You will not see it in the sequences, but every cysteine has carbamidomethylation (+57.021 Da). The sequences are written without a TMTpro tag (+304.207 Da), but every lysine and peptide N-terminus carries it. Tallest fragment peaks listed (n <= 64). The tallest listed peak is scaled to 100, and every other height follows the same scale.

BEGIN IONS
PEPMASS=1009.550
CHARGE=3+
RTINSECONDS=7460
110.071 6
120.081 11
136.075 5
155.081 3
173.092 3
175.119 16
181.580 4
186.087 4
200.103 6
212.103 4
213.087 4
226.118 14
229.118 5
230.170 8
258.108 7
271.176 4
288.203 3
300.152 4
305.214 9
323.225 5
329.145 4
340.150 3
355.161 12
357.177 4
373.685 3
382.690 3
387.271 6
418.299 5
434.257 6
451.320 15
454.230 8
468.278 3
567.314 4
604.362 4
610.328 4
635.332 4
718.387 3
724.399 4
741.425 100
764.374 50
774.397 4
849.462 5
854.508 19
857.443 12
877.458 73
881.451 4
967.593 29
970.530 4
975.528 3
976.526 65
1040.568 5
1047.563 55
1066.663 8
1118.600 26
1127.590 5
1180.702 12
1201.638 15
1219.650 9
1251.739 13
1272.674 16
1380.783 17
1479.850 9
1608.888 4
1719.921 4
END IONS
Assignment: EGGSEIVAATAQEVEANVLIPQEVLR
Confidence: almost certain, 99%
Modifications: only the fixed ones
Elemental formula: C125[13C]7H221N33[15N]2O45
Calculated monoisotopic mass: 3025.6256 Da
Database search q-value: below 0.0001
Protein: Paternally-expressed gene 3 protein (Peg3, Q3URU2)
Location: 1343-1368
Stretches of unproven order: G2-S4, A11-Q12, P21-E23
Identified fragments: 155.081 [internal-AT-H2O]; 173.092 [internal-AT]; 175.119 [y(1)]; 186.087 [internal-AN]; 200.103 [internal-AQ]; 226.118 [internal-PQ]; 229.118 [internal-EV]; 258.108 [internal-QE]; 271.176 [y(2)-NH3]; 288.203 [y(2)]; 305.214 [tag ion]; 329.145 [internal-AQE]; 355.161 [internal-PQE]; 357.177 [internal-QEV]; 387.271 [y(3)]; 434.257 [b(1)]; 454.230 [internal-PQEV]; 567.314 [internal-PQEVL]; 635.332 [b(4)]; 724.399 [y(6)-NH3]; 741.425 [y(6)]; 764.374 [b(5)]; 849.462 [a(6)]; 854.508 [y(7)]; 877.458 [b(6)]; 967.593 [y(8)]; 976.526 [b(7)]; 1047.563 [b(8)]; 1066.663 [y(9)]; 1118.600 [b(9)]; 1180.702 [y(10)]; 1201.638 [b(10)-H2O]; 1219.650 [b(10)]; 1251.739 [y(11)]; 1272.674 [b(11)-H2O]; 1380.783 [y(12)]; 1479.850 [y(13)]; 1608.888 [y(14)]; 1719.921 [y(15)-NH3]

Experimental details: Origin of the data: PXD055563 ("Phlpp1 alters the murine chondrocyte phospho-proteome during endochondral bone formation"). Sample: Mus musculus. Cleavage enzyme: trypsin. Recorded on Orbitrap Fusion Lumos.